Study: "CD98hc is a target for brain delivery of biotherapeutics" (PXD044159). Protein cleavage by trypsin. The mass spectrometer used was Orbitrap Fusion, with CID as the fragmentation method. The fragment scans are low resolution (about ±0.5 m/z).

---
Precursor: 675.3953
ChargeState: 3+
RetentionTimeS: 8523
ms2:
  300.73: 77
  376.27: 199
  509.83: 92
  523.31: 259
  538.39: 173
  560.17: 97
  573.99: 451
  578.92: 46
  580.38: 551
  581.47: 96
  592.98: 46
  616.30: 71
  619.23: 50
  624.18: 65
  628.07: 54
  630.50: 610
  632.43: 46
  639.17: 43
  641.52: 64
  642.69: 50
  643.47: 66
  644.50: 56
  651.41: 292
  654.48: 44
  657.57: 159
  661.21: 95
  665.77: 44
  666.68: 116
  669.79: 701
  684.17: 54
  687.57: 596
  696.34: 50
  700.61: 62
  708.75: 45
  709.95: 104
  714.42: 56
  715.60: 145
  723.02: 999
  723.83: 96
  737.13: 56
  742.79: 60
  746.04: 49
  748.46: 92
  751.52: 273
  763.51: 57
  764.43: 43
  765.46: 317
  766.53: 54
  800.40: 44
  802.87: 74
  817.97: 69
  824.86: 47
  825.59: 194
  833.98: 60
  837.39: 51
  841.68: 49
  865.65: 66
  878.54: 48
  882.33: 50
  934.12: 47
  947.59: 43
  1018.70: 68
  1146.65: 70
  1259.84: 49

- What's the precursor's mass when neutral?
  Computed: 2023.164 Da. Method: (m/z − 1.00728) × 3.

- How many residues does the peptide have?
  Length: 15 residues.

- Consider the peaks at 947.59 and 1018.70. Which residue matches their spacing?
  The residue matching the gap of 71.11 is alanine (A), residue mass 71.04.

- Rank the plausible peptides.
  (tmt)-RVDFSLAGALNAGFK(tmt) - secure, 99%

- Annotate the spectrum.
    300.73 b3(2+)
  376.27 y1
  509.83 b7(2+)
  523.31 y2
  538.39 b8(2+)
  573.99 b9(2+)
  580.38 y3
  581.47 y3+i
  630.50 b10(2+)
  651.41 y4
  669.79 precursor-H2O(3+)
  687.57 b11(2+)
  723.02 b12(2+)
  748.46 y5-NH3
  751.52 b13(2+)
  765.46 y5
  766.53 y5+i
  878.54 y6
  947.59 b6
  1018.70 b7
  1146.65 b9

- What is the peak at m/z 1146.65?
  What appears at m/z 1146.65 is b9, namely the first 9 residues (RVDFSLAGA), charge 1+.

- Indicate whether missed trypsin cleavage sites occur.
  1 altogether: after R1.